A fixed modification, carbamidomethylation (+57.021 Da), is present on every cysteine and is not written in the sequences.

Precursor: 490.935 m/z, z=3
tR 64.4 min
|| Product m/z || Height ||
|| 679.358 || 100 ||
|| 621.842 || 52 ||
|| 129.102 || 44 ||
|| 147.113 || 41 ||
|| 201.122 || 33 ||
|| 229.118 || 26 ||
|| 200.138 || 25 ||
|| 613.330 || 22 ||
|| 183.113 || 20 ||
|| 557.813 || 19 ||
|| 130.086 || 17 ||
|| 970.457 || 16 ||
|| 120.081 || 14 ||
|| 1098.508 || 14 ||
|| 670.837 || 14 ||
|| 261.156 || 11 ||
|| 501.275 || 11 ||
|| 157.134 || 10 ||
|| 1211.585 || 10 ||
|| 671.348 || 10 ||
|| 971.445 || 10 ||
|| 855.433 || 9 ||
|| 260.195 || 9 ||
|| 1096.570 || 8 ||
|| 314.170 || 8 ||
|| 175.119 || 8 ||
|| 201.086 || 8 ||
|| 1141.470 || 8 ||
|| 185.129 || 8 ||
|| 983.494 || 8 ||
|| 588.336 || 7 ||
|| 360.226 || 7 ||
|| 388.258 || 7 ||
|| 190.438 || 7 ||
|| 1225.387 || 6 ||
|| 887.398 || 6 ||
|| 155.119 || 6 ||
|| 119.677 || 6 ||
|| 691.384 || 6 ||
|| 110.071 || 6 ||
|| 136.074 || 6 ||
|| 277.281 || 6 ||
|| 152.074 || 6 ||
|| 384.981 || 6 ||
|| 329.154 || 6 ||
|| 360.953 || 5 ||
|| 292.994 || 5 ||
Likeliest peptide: LDQLRQEAEQLK
Estimated probability: 99%
Modified residues: none | Elemental formula: C62H107N19O22 | Calculated monoisotopic mass: 1469.7838 Da | Share of listed intensity explained: 60% | Bond coverage: 8 of 11 | Measured neutral mass: 1469.783 Da | Cleavage: one end was not made by the enzyme
Assignments:
mz,ion
147.113,y1
260.195,y2
388.258,y3
588.336,y5
501.275,y8++
557.813,y9++
621.842,y10++
679.358,y11++
229.118,b2
1211.585,b10
129.102,y1-H2O
130.086,y1-NH3
613.330,y10-NH3++
670.837,y11-NH3++
201.122,a2
201.086,EA internal

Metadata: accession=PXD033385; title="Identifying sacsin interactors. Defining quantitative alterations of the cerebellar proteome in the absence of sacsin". Organisms in this study: Homo sapiens and Mus musculus. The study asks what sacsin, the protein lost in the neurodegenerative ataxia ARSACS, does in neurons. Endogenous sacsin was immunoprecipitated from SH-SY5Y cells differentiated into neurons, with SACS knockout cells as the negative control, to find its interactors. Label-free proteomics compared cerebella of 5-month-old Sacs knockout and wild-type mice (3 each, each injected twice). Mouse cerebellum lysed in 8 M urea, in-solution trypsin digestion, label-free nLC-ESI-MS/MS on Orbitrap Exploris 480; sacsin immunoprecipitation eluates from differentiated SH-SY5Y cells analysed on Q Exactive HF. Enzyme used for proteolysis: trypsin. Dissociation method: HCD.